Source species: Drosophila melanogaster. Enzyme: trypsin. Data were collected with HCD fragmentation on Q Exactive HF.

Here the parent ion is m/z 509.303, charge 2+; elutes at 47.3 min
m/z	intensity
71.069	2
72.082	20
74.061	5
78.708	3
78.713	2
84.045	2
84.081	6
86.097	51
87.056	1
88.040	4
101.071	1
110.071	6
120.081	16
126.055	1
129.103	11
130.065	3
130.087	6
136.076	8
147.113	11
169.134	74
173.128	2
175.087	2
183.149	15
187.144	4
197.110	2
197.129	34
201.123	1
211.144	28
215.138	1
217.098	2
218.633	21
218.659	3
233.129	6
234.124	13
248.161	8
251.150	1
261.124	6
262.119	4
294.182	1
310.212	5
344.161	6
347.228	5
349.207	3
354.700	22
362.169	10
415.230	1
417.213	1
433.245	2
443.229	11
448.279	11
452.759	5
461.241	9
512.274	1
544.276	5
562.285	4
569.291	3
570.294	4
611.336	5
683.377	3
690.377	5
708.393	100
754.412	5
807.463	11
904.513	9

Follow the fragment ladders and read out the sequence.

With m/z 509.303 and charge 2+, the precursor has a neutral mass of 1016.591 Da.

Beginning at water plus a proton (19.018), read the y ions from the C-terminus:
y1 147.113: +128.095 = K
y2 248.161: +101.048 = T
y3 347.228: +99.067 = V
y4 448.279: +101.051 = T
y5 611.336: +163.057 = Y
y6 708.393: +97.057 = P
y7 807.463: +99.070 = V
y8 904.513: +97.050 = P
Step from the final y ion to the whole peptide (MH+): 113.09 = L/I

With a proton (1.007) as the starting point, the b ladder from the N-terminus reads:
b2 211.144: +210.137 = a gap that fits L/I + P (order open)
b3 310.212: +99.068 = V

The matching peptide is IPVPYTVTK; 1016.591 Da is its calculated mass. Note that the steps do not separate L from I.

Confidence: 99%
Interpreted peaks:
  708.39 y6
  169.13 int(PV-28)
  86.10 immonium L/I
  197.13 int(PV)
  211.14 b2
  354.70 y6^2+
  72.08 immonium V
  183.15 a2
  147.11 y1
  129.10 y1-18
  807.46 y7
  448.28 y4
  362.17 int(PYT)
  461.24 int(VPYT)
  904.51 y8
  136.08 immonium Y
  248.16 y2
  84.08 immonium K-17
  130.09 y1-17
  233.13 int(PY-28)
  344.16 int(PYT-18)
  261.12 int(PY)
  310.21 b3
  690.38 y6-18
  74.06 immonium T
  452.76 y8^2+
  347.23 y3
  611.34 y5
  562.29 int(PYTVT)
  173.13 int(TV-28)
  294.18 int(PVP)
  201.12 int(TV)